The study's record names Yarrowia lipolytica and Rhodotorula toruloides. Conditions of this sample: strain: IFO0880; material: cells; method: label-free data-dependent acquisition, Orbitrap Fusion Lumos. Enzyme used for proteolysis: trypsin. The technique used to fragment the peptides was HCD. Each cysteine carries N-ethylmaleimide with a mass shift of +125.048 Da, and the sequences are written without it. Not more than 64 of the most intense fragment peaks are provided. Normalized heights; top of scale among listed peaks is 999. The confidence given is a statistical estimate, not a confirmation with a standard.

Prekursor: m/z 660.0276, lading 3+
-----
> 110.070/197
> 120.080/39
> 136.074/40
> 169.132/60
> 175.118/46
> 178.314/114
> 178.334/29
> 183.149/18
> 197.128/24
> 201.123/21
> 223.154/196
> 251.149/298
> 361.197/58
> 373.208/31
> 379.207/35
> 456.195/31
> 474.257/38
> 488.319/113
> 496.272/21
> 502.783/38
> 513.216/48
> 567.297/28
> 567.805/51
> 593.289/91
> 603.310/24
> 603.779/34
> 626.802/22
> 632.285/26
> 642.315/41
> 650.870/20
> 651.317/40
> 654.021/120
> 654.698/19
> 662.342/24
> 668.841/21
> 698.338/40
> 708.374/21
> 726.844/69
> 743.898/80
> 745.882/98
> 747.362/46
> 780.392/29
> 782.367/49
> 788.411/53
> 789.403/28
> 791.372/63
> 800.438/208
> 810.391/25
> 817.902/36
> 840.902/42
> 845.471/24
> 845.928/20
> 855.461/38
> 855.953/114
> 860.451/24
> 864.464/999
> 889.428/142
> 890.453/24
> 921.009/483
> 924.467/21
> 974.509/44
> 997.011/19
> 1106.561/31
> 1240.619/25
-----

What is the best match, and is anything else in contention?
HLQLAIRGDEELDSLIR
Posterior probability: 0.99
Other possibilities: none found

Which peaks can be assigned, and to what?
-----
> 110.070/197 [H immonium]
> 120.080/39 [?]
> 136.074/40 [?]
> 169.132/60 [?]
> 175.118/46 [y1]
> 178.314/114 [?]
> 178.334/29 [?]
> 183.149/18 [?]
> 197.128/24 [?]
> 201.123/21 [int SL]
> 223.154/196 [a2]
> 251.149/298 [b2]
> 361.197/58 [b3-H2O]
> 373.208/31 [?]
> 379.207/35 [b3]
> 456.195/31 [?]
> 474.257/38 [?]
> 488.319/113 [y4]
> 496.272/21 [?]
> 502.783/38 [b9²⁺]
> 513.216/48 [?]
> 567.297/28 [b10²⁺]
> 567.805/51 [?]
> 593.289/91 [?]
> 603.310/24 [?]
> 603.779/34 [?]
> 626.802/22 [?]
> 632.285/26 [?]
> 642.315/41 [?]
> 650.870/20 [?]
> 651.317/40 [?]
> 654.021/120 [precursor-H2O³⁺]
> 654.698/19 [?]
> 662.342/24 [?]
> 668.841/21 [?]
> 698.338/40 [?]
> 708.374/21 [y12²⁺]
> 726.844/69 [?]
> 743.898/80 [y13²⁺]
> 745.882/98 [b13²⁺]
> 747.362/46 [?]
> 780.392/29 [b14-H2O²⁺]
> 782.367/49 [?]
> 788.411/53 [?]
> 789.403/28 [b14²⁺]
> 791.372/63 [?]
> 800.438/208 [y14²⁺]
> 810.391/25 [?]
> 817.902/36 [?]
> 840.902/42 [?]
> 845.471/24 [y7]
> 845.928/20 [b15²⁺]
> 855.461/38 [y15-H2O²⁺]
> 855.953/114 [y15-NH3²⁺]
> 860.451/24 [?]
> 864.464/999 [y15²⁺]
> 889.428/142 [?]
> 890.453/24 [?]
> 921.009/483 [y16²⁺]
> 924.467/21 [?]
> 974.509/44 [y8]
> 997.011/19 [?]
> 1106.561/31 [?]
> 1240.619/25 [?]
-----

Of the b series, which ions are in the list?
b2, b3, b9, b10, b13, b14 and b15.

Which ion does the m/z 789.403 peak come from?
m/z 789.403 is assigned as b14²⁺, that is, the first 14 residues (HLQLAIRGDEELDS), charge 2+.

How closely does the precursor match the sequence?
Against the calculated m/z of 660.0287, the error is -1.7 ppm.

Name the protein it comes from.
Histone H2A (FGENESH: predicted gene_11.162, A0A061B3Q8, Rhodotorula toruloides), residues 98 to 114.